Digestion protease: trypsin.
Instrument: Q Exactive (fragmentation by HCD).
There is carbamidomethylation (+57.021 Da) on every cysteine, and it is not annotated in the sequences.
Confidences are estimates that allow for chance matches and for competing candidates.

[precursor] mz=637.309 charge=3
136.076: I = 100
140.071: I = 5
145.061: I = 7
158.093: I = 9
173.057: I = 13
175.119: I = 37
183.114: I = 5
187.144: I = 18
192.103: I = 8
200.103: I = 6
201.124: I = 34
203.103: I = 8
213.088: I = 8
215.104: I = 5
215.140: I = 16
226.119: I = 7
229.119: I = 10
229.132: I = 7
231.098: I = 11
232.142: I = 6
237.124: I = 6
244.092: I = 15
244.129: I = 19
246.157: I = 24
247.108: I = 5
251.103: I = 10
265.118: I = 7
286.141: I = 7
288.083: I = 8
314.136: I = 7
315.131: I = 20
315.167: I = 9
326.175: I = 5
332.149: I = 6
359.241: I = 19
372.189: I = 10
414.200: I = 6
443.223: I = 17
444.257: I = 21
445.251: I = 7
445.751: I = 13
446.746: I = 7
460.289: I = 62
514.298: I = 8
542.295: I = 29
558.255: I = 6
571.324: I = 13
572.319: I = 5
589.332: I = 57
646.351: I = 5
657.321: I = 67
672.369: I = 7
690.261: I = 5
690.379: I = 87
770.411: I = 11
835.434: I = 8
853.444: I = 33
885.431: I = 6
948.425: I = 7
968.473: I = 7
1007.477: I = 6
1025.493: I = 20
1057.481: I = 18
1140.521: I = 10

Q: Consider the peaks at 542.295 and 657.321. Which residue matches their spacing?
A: The gap is 115.026, which matches aspartate (D), residue mass 115.027.

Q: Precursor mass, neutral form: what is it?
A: The value is 1908.905 Da, the product of (m/z − 1.00728) and 3.

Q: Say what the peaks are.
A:
136.08: imm(Y)
145.06: internal-DG-CO
158.09: y1-NH3
173.06: internal-DG
175.12: y1
187.14: internal-TL-CO
200.10: internal-GAA
201.12: internal-DI-CO
203.10: internal-TE-CO
213.09: internal-TE-H2O
215.10: internal-VD
215.14: internal-TL
226.12: b2-H2O
229.12: internal-DI
229.13: y2-NH3
231.10: internal-TE
237.12: internal-YT-CO
244.09: internal-DGA
244.13: b2
246.16: y2
247.11: internal-YT-H2O
265.12: internal-YT
286.14: internal-AVD
288.08: internal-DGD
314.14: internal-TET-H2O
315.13: internal-DGAA
332.15: internal-TET
359.24: y3
372.19: b4
443.22: b5
460.29: y4
514.30: a6
542.30: b6
571.32: y5-H2O
589.33: y5
657.32: b7
672.37: y6-H2O
690.38: y6
770.41: b8
835.43: y7-H2O
853.44: y7
885.43: b9
968.47: y8
1007.48: y9-H2O
1025.49: y9
1057.48: b11
1140.52: y10

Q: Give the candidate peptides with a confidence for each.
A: KDGAAVDIDGDYTETLAR, probability 0.99